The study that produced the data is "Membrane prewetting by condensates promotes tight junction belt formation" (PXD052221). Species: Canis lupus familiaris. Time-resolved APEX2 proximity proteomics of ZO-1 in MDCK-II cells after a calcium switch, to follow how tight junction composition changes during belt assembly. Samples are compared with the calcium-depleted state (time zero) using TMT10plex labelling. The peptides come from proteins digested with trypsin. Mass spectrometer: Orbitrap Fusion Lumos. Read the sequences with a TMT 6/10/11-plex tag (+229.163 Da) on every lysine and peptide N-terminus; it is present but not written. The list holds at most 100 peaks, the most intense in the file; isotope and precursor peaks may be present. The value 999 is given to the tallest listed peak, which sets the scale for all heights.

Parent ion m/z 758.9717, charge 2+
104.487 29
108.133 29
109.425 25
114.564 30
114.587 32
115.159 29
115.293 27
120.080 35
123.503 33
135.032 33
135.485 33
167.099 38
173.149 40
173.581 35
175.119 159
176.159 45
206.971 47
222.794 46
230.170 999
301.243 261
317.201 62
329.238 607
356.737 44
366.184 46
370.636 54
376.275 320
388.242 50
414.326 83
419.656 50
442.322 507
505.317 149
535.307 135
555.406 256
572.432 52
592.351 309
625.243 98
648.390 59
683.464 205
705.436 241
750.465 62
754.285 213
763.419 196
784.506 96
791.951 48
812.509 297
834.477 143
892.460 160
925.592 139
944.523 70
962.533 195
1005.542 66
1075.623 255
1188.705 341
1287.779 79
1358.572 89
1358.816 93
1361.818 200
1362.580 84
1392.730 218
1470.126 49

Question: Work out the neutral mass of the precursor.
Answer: 1515.929 Da, which is the difference m/z − 1.00728 multiplied by 2.

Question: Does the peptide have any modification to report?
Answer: No, none.

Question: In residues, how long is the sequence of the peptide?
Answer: The peptide has 9 residues.

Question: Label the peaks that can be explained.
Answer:
ion	m/z
whole tag	230.17
a1	301.24
b1	329.24
y1	376.28
a2	414.33
b2	442.32
y2	505.32
b3	555.41
y3	592.35
b4	683.46
y4	705.44
p-NH3^2+	750.47
b5	812.51
y5	834.48
b6	925.59
y6-H2O	944.52
y6	962.53
y7	1075.62
y8	1188.71

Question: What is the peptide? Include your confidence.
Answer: VILQELSEK
Conf.: confident

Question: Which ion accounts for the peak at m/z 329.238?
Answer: The ion b1 accounts for m/z 329.238: the first residue (V), charge 1+.

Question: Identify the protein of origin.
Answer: Optineurin (OPTN, A0A8C0Q7P3), residues 449 to 457.

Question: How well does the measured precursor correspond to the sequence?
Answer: The deviation from the calculated m/z of 758.9712 is +0.7 ppm.

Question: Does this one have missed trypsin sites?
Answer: Zero missed sites.